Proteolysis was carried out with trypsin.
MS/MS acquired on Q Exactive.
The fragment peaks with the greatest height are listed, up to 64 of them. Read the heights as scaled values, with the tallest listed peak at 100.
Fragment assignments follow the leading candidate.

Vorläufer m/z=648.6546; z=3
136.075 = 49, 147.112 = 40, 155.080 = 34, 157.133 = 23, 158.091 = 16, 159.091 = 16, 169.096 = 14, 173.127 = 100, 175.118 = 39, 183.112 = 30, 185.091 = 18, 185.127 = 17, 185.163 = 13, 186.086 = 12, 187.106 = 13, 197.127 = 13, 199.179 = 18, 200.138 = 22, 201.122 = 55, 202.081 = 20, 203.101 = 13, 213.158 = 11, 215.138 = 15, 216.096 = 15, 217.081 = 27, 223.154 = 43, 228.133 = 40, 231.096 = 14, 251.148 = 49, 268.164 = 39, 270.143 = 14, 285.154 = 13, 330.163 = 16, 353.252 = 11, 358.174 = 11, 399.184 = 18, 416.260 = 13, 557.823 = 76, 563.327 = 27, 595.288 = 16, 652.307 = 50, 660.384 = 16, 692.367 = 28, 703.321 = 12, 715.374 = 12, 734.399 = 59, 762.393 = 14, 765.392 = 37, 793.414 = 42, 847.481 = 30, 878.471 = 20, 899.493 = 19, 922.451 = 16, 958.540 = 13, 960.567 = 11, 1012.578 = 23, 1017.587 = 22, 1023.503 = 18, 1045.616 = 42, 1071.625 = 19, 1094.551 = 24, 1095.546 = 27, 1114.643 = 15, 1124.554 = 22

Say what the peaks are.
158.09	y1-17
175.12	y1
200.14	a2
228.13	b2
358.17	b3-17
416.26	y3
563.33	y4
692.37	y5
703.32	b6-18
793.41	y6
922.45	y7
1023.50	y8
1124.55	y9

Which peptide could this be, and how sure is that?
QVFMSQVTTETEFLQR (prob. 99%)

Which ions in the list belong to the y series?
y1, y3, y4, y5, y6, y7, y8 and y9.

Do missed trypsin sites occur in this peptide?
No.